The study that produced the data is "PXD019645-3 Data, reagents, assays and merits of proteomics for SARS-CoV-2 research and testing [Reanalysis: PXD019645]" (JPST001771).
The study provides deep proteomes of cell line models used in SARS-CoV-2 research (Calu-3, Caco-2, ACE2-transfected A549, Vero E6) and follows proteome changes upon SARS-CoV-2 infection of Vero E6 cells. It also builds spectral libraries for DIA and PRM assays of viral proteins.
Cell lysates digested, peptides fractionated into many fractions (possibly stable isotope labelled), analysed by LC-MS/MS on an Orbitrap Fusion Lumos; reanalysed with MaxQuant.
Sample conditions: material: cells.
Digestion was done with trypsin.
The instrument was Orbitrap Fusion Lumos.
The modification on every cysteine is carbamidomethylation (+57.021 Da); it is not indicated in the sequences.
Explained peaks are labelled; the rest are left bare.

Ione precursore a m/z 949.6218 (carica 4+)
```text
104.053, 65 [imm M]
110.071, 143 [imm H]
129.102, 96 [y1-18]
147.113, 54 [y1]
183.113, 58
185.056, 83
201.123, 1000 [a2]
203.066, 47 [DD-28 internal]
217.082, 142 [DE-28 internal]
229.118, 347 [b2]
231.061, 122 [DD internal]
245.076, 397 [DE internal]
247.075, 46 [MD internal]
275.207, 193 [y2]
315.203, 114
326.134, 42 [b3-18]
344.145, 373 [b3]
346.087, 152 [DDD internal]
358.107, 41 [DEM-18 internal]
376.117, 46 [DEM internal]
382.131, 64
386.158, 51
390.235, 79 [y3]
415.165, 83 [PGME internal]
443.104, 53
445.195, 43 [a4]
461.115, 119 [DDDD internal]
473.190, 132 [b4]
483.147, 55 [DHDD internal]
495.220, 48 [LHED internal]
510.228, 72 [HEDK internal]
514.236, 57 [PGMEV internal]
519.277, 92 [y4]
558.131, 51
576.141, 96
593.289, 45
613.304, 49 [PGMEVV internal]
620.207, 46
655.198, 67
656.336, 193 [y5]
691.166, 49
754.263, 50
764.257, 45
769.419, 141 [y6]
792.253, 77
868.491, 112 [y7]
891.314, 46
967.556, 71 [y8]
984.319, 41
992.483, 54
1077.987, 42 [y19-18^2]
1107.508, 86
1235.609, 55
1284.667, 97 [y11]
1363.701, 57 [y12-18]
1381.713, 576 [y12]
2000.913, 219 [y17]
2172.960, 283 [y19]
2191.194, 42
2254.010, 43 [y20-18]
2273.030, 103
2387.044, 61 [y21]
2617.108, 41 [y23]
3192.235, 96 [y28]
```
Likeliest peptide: DLDEMDDDDDDDDVGDHDDDHPGMEVVLHEDKK
Match probability: 0.99
Alternatives: -
Elemental formula: C151H223N41O70S2 | Matched intensity: 82% | Bond coverage: 18 of 32 | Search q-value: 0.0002 | Measured neutral mass: 3794.458 Da | Order not shown by the fragments: D1-L2, D13-V14, G15-D16, H17-H21, G23-E25